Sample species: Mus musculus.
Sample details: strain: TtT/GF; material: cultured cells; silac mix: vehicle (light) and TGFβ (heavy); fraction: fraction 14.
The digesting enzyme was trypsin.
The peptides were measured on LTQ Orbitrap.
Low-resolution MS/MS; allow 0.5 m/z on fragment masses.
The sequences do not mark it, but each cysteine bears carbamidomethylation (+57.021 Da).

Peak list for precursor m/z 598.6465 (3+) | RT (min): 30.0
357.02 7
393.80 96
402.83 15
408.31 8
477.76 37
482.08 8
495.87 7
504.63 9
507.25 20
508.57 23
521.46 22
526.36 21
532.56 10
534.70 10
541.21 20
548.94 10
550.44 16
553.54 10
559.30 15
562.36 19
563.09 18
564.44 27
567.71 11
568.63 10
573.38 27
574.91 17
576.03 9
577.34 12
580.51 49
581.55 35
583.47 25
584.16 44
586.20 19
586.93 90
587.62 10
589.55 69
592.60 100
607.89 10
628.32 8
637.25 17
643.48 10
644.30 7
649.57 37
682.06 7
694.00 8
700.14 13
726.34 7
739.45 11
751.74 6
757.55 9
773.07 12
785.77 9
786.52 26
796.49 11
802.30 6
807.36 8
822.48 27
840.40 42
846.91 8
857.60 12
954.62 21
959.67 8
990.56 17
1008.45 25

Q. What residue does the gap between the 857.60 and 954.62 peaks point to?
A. Subtraction gives 97.02, which matches the residue mass of proline (P) (97.05).

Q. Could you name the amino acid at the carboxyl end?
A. Arginine [R].

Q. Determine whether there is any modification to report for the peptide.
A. Yes, report a heavy SILAC label on R2 and a heavy SILAC label on R16.

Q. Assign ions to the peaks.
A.
ion	m/z
y6 2+	393.80
y3	408.31
y8 2+	477.76
b10-H2O 2+	495.87
y4	521.46
b11 2+	573.38
b5-H2O	577.34
y5	649.57
b13 2+	694.00
b7	739.45
y14 2+	773.07
y6	786.52
b15 2+	807.36
b8	840.40
y7	857.60
y8	954.62
b10	1008.45

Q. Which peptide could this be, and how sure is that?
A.
1. SR(+6)EESSGTPAHQLNLR(+6) (prob. 99%)